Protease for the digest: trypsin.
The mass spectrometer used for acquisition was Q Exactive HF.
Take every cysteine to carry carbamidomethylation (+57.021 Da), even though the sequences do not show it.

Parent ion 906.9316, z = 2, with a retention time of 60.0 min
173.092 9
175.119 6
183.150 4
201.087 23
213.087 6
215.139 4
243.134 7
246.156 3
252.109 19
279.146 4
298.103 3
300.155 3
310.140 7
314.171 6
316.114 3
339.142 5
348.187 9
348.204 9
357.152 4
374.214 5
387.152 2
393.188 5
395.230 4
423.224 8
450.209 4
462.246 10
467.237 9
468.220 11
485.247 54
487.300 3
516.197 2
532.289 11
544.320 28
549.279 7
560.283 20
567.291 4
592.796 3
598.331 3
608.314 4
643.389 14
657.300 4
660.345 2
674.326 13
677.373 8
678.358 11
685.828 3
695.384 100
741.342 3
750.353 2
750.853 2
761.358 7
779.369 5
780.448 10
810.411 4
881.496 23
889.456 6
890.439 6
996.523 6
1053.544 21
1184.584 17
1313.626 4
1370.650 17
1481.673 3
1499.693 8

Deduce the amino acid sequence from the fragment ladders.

The neutral mass is 1811.849 Da for the 2+ precursor at m/z 906.9316.

From a start of water plus a proton (19.018), the y ions read from the C-terminal end:
y1 175.119: +156.101 = R
y2 246.156: +71.037 = A
y3 374.214: +128.058 = Q
y4 487.300: +113.086 = L/I
y5 544.320: +57.020 = G
y6 643.389: +99.069 = V
y7 780.448: +137.059 = H
y8 881.496: +101.048 = T
y9 996.523: +115.027 = D
y10 1053.544: +57.021 = G
y11 1184.584: +131.040 = M
y12 1313.626: +129.042 = E
y13 1370.650: +57.024 = G
y14 1499.693: +129.043 = E
Step from the final y ion to the whole peptide (MH+): 313.16 = a stretch that the mass alone does not identify

We read the b series from the N-terminus, starting from a proton (1.007):
b2 201.087: +200.080 = a gap consistent with A + E
b3 314.171: +113.084 = L/I

Sequence with mass gaps: [200.080]LEGEMGDTHVGLQAR. Mass does not tell L from I, so L stands for either.

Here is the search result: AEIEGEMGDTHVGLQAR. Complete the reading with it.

200.080: AE, 200.080 by calculation
Its calculated mass is 1811.847 Da, and the precursor gives 1811.849.

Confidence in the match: 99%
Interpreted peaks:
ion	m/z
y1+ +R	175.119
y2+ +A	246.156
y3+ +Q	374.214
y4+ +L	487.300
y5+ +G	544.320
y6+ +V	643.389
y7+ +H	780.448
y8+ +T	881.496
y9+ +D	996.523
y10+ +G	1053.544
y11+ +M	1184.584
y11++	592.796
y12+ +E	1313.626
y13+ +G	1370.650
y13++	685.828
y14+ +E	1499.693
y14++	750.353
b2+ +AE	201.087
b3+ +I	314.171
y14-H2O+	1481.673
y14-H2O++	741.342
a2+	173.092
int EGE-H2O	298.103
int IEG	300.155
int EGE	316.114
y14++ M+1	750.853